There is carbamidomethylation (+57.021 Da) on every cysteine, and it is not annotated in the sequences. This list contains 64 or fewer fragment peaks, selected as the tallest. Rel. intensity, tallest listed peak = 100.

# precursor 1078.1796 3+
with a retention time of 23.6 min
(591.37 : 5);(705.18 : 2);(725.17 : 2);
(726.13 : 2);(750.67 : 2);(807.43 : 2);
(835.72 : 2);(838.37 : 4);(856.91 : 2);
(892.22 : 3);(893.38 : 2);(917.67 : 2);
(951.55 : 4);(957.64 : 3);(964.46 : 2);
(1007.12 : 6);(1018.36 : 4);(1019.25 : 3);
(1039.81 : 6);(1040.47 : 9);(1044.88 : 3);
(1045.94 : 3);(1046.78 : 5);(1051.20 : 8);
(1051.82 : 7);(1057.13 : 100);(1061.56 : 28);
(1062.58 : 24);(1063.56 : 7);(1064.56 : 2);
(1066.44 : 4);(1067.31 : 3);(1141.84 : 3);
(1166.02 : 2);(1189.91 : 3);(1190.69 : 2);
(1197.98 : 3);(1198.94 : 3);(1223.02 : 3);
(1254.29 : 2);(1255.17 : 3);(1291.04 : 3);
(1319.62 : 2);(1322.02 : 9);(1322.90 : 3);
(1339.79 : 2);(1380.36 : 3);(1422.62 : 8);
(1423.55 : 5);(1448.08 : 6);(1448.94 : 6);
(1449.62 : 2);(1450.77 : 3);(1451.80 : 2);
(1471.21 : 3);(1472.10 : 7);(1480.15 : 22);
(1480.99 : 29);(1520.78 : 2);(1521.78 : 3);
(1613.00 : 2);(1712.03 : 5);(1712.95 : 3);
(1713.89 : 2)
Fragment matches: 591.37: y5+, 964.46: y9+, 1061.56: y10+, 1449.62: y13+, 1520.78: y14+, 1141.84: y20++, 1380.36: y24++, 838.37: b7+, 951.55: b8+, 807.43: b13++, 856.91: b14++, 1322.02: b23++, 1422.62: b25++, 1480.15: b26++
Best candidate: DVMQNHLLQ[Deamidated]M[Oxidation]LCLVAMEKPASTNSDDVR
Match probability: 0.35
Other candidates: DVMQNHLLQM[Oxidation]LCLVAMEKPASTNSDDVR as its M+1 isotope, probability 0.25; DVMQNHLLQM[Oxidation]LCLVAMEKPASTN[Deamidated]SDDVR, probability 0.15
Neutral mass: 3231.517 Da

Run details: Species of origin: Homo sapiens. Sample conditions: strain: HEK293T; material: Flag-immunopurified G6PD from cells; genotype: G6PD site-specific acetyl-lysine K89; extract: in-gel trypsin digest of G6PD band. For digestion, trypsin was used. Acquired on LTQ Orbitrap with CID. Fragment m/z values are accurate only to about 0.5.